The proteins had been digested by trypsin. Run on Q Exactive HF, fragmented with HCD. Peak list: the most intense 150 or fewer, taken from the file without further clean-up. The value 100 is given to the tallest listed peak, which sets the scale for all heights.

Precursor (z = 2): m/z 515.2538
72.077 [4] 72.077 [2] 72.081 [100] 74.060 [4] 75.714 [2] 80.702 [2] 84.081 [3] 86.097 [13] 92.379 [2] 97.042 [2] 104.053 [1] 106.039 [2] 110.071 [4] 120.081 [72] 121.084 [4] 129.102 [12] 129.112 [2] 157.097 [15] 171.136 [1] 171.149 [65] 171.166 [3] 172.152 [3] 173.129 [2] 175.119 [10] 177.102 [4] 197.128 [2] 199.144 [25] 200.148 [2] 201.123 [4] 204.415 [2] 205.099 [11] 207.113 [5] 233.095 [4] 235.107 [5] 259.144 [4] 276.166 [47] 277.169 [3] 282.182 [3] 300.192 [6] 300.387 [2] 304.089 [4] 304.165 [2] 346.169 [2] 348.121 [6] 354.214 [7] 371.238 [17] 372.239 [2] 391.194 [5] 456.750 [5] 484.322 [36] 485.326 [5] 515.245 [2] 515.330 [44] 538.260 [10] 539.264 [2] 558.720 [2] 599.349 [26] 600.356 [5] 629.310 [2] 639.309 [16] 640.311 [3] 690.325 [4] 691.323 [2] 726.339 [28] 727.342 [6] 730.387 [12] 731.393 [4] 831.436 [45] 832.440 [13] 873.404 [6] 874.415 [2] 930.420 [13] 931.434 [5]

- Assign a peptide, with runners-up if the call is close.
  VGFSTFDTR 0.99

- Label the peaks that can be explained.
  imm V	72.081
imm T	74.060
imm F	120.081
imm F 13C	121.084
a2	129.102
imm R	129.112
b2	157.097
y1	175.119
int. FS-CO	207.113
int. FS	235.107
y2-NH3	259.144
y2	276.166
y2 13C	277.169
b3	304.165
b4	391.194
y4	538.260
y4 13C	539.264
b6	639.309
b6 13C	640.311
y6	726.339
y6 13C	727.342
y7	873.404
y7 13C	874.415
y8	930.420
Apparently also in the isolation window: VVTMDIPVR, 2+, precursor 515.29. Ions: b2 199.144, b3 300.192, y3 371.238, y4 484.322, y5 599.349, y6 730.387, y7 831.436